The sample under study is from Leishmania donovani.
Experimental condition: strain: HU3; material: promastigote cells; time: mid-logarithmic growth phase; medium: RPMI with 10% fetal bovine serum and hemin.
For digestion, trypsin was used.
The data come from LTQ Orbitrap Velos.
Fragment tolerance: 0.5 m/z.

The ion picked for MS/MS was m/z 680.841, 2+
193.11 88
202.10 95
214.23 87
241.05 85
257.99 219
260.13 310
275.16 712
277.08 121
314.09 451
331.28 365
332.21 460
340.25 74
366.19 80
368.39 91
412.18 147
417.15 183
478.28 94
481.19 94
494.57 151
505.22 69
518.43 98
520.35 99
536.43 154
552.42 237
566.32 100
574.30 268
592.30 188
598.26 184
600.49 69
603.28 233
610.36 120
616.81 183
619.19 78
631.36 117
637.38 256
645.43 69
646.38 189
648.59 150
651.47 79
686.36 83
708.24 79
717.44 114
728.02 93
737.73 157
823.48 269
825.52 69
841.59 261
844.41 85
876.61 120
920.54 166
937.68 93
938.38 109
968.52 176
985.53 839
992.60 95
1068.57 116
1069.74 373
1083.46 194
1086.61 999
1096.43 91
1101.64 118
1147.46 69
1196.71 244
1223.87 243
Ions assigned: 260.13 -> y2, 275.16 -> b2, 314.09 -> b5^2+, 368.39 -> y6^2+, 520.35 -> y4, 717.44 -> y6-H2O, 823.48 -> b7-H2O, 841.59 -> b7, 920.54 -> b8-H2O, 938.38 -> b8, 968.52 -> y8-NH3, 985.53 -> y8, 1068.57 -> y9-H2O, 1083.46 -> b9-H2O, 1086.61 -> y9, 1101.64 -> b9, 1196.71 -> b10-H2O, 1223.87 -> y10
Best hit: HHTYSTNPYIK
Probability correct: 99%
Runners-up: nothing close
Chemical formula: C62H89N17O18
Intensity explained: 46%
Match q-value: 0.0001
Observed mass: 1359.667 Da
Order taken from the database: Y4-S5, T6-N7, I10-K11